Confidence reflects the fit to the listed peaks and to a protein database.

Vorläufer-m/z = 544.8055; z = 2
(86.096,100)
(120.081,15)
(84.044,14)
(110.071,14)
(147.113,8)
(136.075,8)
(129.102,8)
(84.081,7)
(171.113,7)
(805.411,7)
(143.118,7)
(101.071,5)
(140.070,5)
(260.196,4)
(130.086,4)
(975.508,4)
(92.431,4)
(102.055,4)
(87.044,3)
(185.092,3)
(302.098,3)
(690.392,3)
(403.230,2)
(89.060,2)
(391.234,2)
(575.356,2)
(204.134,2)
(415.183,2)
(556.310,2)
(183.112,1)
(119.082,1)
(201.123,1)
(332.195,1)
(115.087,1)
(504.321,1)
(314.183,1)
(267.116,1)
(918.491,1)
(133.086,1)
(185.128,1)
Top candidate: LGLDDALMLK [firm]
Calculated mass: 1087.5947 Da
Share of listed intensity explained: 65%
From protein: Probable nicotinate-nucleotide pyrophosphorylase [carboxylating] (nadC, O25909)
Protein positions: 149-158
Protein's organism: Helicobacter pylori
Order not shown by the fragments: none
Assignments:
84.081,imm(K-17)
86.096,imm(L/I)
129.102,y1-18
130.086,y1-17
143.118,a2
147.113,y1
171.113,b2
185.128,int. AL
260.196,y2
302.098,int. DDA
391.234,y3
415.183,int. LDDA
504.321,y4
575.356,y5
690.392,y6
805.411,y7
918.491,y8
975.508,y9

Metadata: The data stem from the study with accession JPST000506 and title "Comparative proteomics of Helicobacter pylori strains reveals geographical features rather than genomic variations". Sample details: organism: Helicobacter pylori. Peptides were generated by digestion with trypsin.